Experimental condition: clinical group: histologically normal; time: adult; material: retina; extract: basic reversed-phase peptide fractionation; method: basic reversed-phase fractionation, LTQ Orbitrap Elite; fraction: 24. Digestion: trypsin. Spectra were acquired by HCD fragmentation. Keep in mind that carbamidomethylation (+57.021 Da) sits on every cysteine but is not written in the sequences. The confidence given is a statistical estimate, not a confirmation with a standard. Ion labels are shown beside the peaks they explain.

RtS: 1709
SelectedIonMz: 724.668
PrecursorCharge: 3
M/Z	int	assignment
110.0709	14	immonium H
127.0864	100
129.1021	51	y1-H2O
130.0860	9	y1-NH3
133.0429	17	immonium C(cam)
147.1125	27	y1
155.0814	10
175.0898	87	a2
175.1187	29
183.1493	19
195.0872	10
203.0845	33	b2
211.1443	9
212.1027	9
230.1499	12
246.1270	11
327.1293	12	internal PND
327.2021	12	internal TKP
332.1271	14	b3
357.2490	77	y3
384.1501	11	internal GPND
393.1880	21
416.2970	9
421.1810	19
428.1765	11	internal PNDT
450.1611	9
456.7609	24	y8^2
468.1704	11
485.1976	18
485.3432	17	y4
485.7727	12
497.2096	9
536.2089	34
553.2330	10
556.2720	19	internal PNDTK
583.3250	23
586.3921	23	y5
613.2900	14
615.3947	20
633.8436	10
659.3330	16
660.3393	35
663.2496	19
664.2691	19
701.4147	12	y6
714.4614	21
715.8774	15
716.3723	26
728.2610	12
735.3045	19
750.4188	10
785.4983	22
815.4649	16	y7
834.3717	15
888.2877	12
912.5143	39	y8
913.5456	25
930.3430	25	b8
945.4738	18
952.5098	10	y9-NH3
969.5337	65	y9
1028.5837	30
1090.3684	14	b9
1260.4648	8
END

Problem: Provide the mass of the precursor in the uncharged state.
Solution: 2170.982 Da, obtained as 3 × (m/z − 1.00728).

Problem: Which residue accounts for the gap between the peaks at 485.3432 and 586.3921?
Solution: Delta = 101.0489; match: threonine (T) (residue mass 101.0477).

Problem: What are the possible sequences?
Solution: AMEEM(+15.99)HGQCLGPNDTKPIK, probability 0.99

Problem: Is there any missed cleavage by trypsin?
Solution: Zero.

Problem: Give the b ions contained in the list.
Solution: b2, b3, b8 and b9.